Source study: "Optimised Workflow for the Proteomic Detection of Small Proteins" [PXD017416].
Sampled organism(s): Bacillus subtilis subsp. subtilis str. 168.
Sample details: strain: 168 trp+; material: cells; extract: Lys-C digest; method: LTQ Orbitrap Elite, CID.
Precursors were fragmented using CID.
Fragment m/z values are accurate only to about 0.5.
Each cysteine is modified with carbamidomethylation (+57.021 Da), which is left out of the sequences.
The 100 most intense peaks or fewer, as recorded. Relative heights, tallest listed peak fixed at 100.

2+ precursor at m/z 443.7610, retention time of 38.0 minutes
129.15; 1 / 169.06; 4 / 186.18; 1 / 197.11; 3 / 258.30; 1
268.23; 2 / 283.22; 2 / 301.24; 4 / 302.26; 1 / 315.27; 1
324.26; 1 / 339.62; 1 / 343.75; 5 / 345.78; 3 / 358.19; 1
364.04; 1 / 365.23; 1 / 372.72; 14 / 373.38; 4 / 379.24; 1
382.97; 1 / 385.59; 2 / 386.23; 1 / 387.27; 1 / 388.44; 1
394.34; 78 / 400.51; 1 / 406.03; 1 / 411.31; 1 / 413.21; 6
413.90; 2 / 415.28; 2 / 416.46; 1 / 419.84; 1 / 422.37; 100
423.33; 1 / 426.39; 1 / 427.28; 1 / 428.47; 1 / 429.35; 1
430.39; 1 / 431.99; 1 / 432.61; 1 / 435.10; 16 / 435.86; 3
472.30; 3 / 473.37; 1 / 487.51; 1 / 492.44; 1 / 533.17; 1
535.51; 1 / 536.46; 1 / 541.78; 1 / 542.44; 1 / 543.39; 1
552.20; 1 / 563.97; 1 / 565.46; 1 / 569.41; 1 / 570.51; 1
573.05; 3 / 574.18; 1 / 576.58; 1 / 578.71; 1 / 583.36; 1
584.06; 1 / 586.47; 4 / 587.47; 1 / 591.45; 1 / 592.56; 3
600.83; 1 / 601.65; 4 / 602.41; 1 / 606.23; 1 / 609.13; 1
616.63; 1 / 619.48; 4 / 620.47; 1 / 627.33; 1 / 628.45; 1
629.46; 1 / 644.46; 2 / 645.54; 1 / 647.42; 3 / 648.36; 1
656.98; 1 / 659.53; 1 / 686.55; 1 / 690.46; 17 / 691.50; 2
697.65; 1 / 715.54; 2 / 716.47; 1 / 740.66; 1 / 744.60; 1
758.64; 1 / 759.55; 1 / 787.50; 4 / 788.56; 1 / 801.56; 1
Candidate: VPAFK(+43.01)PGK (90%)
PTMs: carbamylation on K5
Formula: C42H67N11O10
Theoretical neutral mass: 885.5072 Da
Share of listed intensity explained: 42%
Cleavages seen: 5 of 7
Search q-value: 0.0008
Organism: Bacillus subtilis
Residues the ladder does not order: P6-K8
Matched peaks:
301.24 → y3
472.30 → y4
619.48 → y5
690.46 → y6
345.78 → y6++
787.50 → y7
394.34 → y7++
197.11 → b2
586.47 → b5
169.06 → a2
435.10 → prec-H2O++
473.37 → y4 M+1
587.47 → b5 M+1
620.47 → y5 M+1
691.50 → y6 M+1
788.56 → y7 M+1